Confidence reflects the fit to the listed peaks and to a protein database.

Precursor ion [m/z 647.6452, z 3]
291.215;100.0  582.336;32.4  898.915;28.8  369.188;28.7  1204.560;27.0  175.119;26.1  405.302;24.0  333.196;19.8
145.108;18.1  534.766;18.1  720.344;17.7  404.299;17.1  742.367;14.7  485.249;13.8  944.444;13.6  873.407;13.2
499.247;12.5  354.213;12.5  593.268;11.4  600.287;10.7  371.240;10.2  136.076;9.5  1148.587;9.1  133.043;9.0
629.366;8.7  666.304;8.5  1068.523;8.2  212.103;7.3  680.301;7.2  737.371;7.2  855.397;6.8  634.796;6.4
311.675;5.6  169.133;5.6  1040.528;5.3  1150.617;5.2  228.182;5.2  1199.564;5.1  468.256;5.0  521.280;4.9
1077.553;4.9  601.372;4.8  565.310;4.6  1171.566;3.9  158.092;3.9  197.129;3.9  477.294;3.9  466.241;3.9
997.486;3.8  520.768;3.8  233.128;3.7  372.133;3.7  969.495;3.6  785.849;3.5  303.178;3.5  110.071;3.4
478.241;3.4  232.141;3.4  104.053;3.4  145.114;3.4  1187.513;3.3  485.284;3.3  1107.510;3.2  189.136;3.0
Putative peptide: [iTRAQ4plex]-SAYRDPYAMC[Carbamidomethyl]PNPVR
Confidence: 0.99
Other candidates: -
Modifications: an iTRAQ 4-plex tag on the N-terminus and carbamidomethylation on C10
Chemical formula: C81[13C]3H129N24[15N]O24S2
Calculated monoisotopic mass: 1939.9155 Da
Intensity explained: 56%
Protein's organism: Mus musculus
Observed mass: 1939.914 Da
Residues the ladder does not order: P13-V14
Labelled peaks:
104.053  imm(M)
133.043  imm(C(cam))
136.076  imm(Y)
145.108  whole tag
158.092  y1-NH3
169.133  internal PV-CO
175.119  y1
197.129  internal PV
212.103  internal PN
232.141  b1
303.178  b2
311.675  b4++
354.213  y3-NH3
369.188  b5++
371.240  y3
372.133  internal C[Carbamidomethyl]PN
466.241  b3
468.256  y4-NH3
485.284  y4
499.247  b7++
534.766  b8++
565.310  y5-NH3
582.336  y5
600.287  b9++
680.301  b10++
720.344  b5-NH3
737.371  b5
742.367  y6
785.849  b12++
855.397  y14++
873.407  y7
944.444  y8
969.495  a7
997.486  b7
1040.528  a8
1068.523  b8
1107.510  y9
1171.566  a9
1199.564  b9
1204.560  y10

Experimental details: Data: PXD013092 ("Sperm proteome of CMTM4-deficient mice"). The sample was prepared from Mus musculus. Sample conditions: material: sperm; itraq mix: Cmtm4 knockout and wild type. The sample was digested using trypsin. Analysis was carried out on Q Exactive.